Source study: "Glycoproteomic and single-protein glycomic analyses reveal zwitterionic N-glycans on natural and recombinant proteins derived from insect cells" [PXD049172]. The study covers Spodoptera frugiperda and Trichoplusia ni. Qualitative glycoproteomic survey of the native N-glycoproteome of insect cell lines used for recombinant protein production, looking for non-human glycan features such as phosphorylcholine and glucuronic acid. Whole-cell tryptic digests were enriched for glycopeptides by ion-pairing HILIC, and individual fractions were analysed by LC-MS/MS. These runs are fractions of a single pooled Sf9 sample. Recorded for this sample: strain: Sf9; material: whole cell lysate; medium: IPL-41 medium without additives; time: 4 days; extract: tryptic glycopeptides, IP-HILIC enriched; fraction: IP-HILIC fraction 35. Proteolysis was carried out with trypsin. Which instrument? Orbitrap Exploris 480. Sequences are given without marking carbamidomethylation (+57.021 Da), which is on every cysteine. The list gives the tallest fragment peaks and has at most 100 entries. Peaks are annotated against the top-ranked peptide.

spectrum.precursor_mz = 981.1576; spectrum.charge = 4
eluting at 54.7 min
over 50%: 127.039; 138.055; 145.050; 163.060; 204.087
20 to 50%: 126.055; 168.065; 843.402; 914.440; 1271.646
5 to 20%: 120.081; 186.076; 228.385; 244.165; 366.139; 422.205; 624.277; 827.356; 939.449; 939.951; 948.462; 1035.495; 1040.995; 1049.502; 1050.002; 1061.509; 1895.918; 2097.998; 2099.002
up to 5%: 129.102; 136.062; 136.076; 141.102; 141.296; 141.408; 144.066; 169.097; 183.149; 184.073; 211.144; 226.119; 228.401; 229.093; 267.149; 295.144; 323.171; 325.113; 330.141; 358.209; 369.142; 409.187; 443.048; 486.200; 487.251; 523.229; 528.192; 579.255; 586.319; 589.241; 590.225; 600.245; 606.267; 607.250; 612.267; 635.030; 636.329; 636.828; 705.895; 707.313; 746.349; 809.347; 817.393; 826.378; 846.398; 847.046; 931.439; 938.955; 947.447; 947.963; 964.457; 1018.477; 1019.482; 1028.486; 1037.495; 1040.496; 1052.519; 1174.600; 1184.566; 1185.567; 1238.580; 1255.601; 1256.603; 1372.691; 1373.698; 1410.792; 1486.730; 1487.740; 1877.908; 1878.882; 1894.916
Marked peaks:
244.165 → y2
358.209 → y3
487.251 → y4
586.319 → y5
746.349 → y6
843.402 → y7
422.205 → y7++
914.440 → y8
1061.509 → y9
1174.600 → y10
1271.646 → y11
636.329 → y11++
1372.691 → y12
1486.730 → y13
295.144 → b2
409.187 → b3
523.229 → b4
624.277 → b5
1052.519 → b9
129.102 → y1-H2O
826.378 → y7-NH3
606.267 → b5-H2O
607.250 → b5-NH3
817.393 → b7-NH3
964.457 → b8-NH3
1035.495 → b9-NH3
267.149 → a2
138.055 → HexNAc fragment
144.066 → HexNAc fragment
168.065 → HexNAc-2H2O
186.076 → HexNAc-H2O
204.087 → HexNAc
366.139 → HexHexNAc
528.192 → Hex2HexNAc
947.963 → Y0++
1049.502 → Y1++
1894.916 → Y0
2097.998 → Y1
141.102 → int. AP-CO
169.097 → int. AP
183.149 → int. PL-CO
211.144 → int. PL
229.093 → int. NN
330.141 → int. NNT
486.200 → int. PCVE
600.245 → int. PCVEN
120.081 → F immonium
636.828 → y11++ M+1
948.462 → Y0++ M+1
1050.002 → Y1++ M+1
1373.698 → y12 M+1
1487.740 → y13 M+1
1895.918 → Y0 M+1
2099.002 → Y1 M+1
Ranked matches:
1) FFN(+2026.69)NTPLFAPCVENPK - high, 90%
Modified residues: an N-glycan of composition HexNAc2Hex10 on N3
Theoretical neutral mass: 3920.5953 Da
Precursor error: +1.5 ppm
Explained intensity: 59%
Backbone bonds with an ion: 13 of 15
Measured neutral mass: 3920.601 Da
Order not fixed by the main ion series: P15-K16